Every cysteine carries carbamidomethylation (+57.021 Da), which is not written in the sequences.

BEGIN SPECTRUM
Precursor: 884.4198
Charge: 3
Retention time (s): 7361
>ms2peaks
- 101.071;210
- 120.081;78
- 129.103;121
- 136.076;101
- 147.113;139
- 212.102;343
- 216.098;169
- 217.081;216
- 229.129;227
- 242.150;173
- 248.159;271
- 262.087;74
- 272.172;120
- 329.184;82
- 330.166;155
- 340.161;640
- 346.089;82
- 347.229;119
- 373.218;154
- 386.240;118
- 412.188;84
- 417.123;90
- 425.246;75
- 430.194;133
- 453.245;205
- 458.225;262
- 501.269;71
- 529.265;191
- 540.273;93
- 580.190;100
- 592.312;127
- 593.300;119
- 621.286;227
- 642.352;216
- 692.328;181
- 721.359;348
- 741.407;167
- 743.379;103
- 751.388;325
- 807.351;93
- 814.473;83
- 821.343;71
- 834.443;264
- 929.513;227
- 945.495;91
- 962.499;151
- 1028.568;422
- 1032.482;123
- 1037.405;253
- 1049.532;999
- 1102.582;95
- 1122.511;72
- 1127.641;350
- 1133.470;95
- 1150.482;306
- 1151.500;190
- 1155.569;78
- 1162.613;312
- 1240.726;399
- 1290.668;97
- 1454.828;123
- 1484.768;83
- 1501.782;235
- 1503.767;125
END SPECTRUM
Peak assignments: y1 147.113; y2 248.159; y3 347.229; y5 592.312; y6 721.359; y7 834.443; y8 962.499; y9 1049.532; y10 1162.613; y11 1290.668; y13 1501.782; y13++ 751.388; b2 217.081; b3 330.166; b4 458.225; b5 621.286; b6 692.328; b7 807.351; b9 1037.405; b10 1150.482; y1-H2O 129.103; b10-NH3 1133.470; internal-PN 212.102; internal-LQ 242.150; internal-QLS 329.184; internal-PNQ 340.161; internal-DDD 346.089; internal-ADDD 417.123; internal-IPNQ 453.245; imm Q 101.071; imm Y 136.076
Interpretation: TDLQYADDDIPNQLSQIENMVTK - 99%
Explained intensity: 60%; Bonds covered: 18 of 22; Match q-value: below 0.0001
Likely also present: SGAVDVLVVDSVAALTPR, charge 2, m/z 885.00; its peaks: b3 216.098; y2 272.172; y3 373.218; b5 430.194; b6 529.265; y8 814.473; y10 1028.568; y11 1127.641; y12 1240.726; y14 1454.828

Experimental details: Protein cleavage by trypsin. Peptides were fragmented with HCD and the spectra were recorded on Orbitrap Exploris 480.